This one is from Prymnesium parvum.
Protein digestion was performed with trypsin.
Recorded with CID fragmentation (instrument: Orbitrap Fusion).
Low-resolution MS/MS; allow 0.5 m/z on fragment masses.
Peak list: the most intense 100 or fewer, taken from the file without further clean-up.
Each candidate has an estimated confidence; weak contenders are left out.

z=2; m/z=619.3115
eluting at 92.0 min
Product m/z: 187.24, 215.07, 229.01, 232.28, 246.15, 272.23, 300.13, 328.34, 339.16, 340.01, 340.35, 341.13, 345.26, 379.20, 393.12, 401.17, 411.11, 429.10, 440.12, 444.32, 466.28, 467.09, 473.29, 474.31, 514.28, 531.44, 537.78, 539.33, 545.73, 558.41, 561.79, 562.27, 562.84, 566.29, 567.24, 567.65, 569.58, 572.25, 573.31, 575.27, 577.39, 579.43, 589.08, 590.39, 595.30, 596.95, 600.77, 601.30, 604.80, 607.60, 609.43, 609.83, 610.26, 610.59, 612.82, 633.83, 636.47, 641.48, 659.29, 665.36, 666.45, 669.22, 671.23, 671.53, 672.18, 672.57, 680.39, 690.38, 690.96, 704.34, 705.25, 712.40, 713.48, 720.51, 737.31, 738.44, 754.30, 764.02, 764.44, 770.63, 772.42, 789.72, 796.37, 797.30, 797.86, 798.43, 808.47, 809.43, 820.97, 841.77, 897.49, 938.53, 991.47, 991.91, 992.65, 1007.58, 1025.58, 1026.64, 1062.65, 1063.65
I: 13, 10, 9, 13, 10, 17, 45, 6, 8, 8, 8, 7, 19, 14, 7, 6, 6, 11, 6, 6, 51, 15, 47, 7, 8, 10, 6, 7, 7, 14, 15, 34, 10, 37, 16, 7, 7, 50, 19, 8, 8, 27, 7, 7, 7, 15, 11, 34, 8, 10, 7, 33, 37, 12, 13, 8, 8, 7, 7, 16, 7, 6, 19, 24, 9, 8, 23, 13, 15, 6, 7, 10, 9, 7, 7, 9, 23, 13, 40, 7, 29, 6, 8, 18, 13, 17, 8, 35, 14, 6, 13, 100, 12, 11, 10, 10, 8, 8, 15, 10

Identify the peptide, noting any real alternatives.
LWEETISFGR - almost certain, 99%

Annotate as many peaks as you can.
232.28 (y2+), 272.23 (a2+), 300.13 (b2+), 379.20 (y3+), 401.17 (a3+), 429.10 (b3+), 466.28 (y4+), 467.09 (y4+ M+1), 558.41 (b4+), 579.43 (y5+), 610.26 (precursor-H2O++), 659.29 (b5+), 680.39 (y6+), 772.42 (b6+), 809.43 (y7+), 938.53 (y8+)

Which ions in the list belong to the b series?
b2, b3, b4, b5 and b6.